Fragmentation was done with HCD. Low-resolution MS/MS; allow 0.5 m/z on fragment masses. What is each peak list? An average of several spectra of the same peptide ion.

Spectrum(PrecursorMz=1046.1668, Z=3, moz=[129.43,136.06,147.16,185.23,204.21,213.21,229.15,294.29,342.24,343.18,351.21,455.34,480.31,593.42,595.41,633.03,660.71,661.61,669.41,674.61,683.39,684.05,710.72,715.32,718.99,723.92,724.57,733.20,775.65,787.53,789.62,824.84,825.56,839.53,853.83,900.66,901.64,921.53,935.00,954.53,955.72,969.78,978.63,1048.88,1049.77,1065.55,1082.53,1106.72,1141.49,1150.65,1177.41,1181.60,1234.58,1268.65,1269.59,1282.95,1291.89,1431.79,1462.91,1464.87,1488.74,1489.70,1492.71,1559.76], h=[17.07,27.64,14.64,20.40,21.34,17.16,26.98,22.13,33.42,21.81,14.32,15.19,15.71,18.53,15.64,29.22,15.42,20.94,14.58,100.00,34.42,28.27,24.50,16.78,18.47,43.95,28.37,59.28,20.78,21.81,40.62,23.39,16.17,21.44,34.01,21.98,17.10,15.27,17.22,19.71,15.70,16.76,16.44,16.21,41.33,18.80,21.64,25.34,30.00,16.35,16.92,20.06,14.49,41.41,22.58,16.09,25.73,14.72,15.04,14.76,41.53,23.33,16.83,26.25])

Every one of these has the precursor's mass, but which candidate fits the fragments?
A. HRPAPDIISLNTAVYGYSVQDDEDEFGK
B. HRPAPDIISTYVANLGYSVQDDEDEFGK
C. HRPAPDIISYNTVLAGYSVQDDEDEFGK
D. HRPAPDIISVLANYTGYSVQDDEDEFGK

Choice C (HRPAPDIISYNTVLAGYSVQDDEDEFGK). Ion matches (b and y): 21 for A, 21 for B, 28 for C and 22 for D.

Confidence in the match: 99%
Assignments:
* 136.06 = Imm-Y
* 147.16 = y1
* 204.21 = y2
* 294.29 = b2
* 351.21 = y3
* 480.31 = y4
* 595.41 = y5
* 633.03 = b11(2+)
* 674.61 = b6 or b12-18(2+)
* 683.39 = b12(2+)
* 724.57 = y6
* 733.20 = b13(2+)
* 787.53 = b7
* 789.62 = b14(2+)
* 839.53 = y7
* 853.83 = b16(2+)
* 900.66 = b8
* 935.00 = b17(2+)
* 954.53 = y8
* 978.63 = b18(2+) or b26(3+)
* 1065.55 = y9-17
* 1082.53 = y9
* 1150.65 = b10
* 1181.60 = y10
* 1268.65 = y11
* 1269.59 = y11 M+1
* 1431.79 = y12
* 1464.87 = b13
* 1488.74 = y13
* 1489.70 = y13 M+1
* 1559.76 = y14